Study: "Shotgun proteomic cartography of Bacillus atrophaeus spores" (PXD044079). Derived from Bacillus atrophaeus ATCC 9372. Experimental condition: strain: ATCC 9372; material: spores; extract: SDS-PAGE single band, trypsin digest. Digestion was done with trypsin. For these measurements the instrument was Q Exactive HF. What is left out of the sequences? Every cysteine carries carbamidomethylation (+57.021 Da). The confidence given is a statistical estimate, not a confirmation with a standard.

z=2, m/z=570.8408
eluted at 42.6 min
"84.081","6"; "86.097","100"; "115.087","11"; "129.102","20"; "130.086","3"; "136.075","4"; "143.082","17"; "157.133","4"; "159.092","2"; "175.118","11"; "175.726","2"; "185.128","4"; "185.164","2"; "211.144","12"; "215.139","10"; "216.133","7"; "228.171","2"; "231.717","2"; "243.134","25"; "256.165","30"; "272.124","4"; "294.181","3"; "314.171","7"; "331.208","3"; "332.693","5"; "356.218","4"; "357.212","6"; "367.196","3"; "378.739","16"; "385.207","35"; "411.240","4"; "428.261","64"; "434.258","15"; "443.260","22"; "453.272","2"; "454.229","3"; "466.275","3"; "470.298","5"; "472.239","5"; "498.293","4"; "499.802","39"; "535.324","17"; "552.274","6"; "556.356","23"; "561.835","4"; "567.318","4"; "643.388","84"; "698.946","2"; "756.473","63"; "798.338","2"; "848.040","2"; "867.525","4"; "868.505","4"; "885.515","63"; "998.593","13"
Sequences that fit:
1) AAIELSKPGVR | 0.99
Elemental formula: C50H89N15O15 | Calculated mass: 1139.6663 Da | Mass error: +0.7 ppm | Share of listed intensity explained: 87% | Bonds covered: 9 of 10 | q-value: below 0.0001 | Protein: Xaa-Pro dipeptidase (BATR1942_04690, A0ABM5LVU1) | Species: Bacillus atrophaeus | Order taken from the database: G9-V10
Peak annotations:
- Imm-L/I, 86.097
- y6, 643.388
- y4, 428.261
- y7, 756.473
- y8, 885.515
- y9(2+), 499.802
- b4, 385.207
- b3, 256.165
- int(IE), 243.134
- y5, 556.356
- y8(2+), 443.260
- y10(2+), 535.324
- b2, 143.082
- y7(2+), 378.739
- y9, 998.593
- y1, 175.118
- a2, 115.087
- int(IE-28), 215.139
- int(SK), 216.133
- int(AIE), 314.171
- b7(2+), 357.212
- Imm-K-17, 84.081
- a5, 470.298
- b5, 498.293
- parent-18(2+), 561.835
- int(IEL), 356.218
- int(AI), 185.128
- y4-17, 411.240
- int(AI-28), 157.133
- b6-18, 567.318
- y3, 331.208
- b4-18, 367.196
- a3, 228.171